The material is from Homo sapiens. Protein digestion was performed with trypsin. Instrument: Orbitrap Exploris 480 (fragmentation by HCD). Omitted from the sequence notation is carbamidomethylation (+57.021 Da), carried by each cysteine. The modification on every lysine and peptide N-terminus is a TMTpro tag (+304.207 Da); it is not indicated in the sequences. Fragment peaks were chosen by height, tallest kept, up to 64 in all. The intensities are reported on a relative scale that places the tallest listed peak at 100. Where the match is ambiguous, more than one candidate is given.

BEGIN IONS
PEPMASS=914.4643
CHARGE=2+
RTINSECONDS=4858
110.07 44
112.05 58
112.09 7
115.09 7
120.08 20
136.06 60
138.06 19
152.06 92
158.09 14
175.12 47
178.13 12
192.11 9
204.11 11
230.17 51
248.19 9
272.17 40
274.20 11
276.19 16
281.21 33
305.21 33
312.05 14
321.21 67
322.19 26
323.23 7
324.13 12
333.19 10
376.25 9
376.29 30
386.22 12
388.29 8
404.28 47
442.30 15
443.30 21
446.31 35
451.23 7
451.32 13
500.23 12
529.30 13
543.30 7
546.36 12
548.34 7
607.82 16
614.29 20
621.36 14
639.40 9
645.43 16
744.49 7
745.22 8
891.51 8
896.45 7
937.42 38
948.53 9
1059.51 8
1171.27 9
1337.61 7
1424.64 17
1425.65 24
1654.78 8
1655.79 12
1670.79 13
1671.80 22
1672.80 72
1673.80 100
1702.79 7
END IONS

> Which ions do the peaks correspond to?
{"imm. H": 110.07, "imm. R-NH3": 112.09, "imm. F": 120.08, "y1-NH3": 158.09, "y1": 175.12, "whole tag": 305.21, "y2": 322.19, "internal-EGH": 324.13, "a1": 376.29, "b1": 404.28, "y3": 451.23, "b8++": 543.30, "b3": 548.34, "b9++": 607.82, "y4": 614.29, "b6": 891.51, "y7": 937.42, "b7": 948.53, "y11": 1337.61, "y12": 1424.64, "y12 M+1": 1425.65}

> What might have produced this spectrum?
VSGLTEGHEYEFR - 99%

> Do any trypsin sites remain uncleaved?
No missed sites.

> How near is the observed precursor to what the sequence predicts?
By calculation the m/z is 914.4635, which means an error of +0.9 ppm.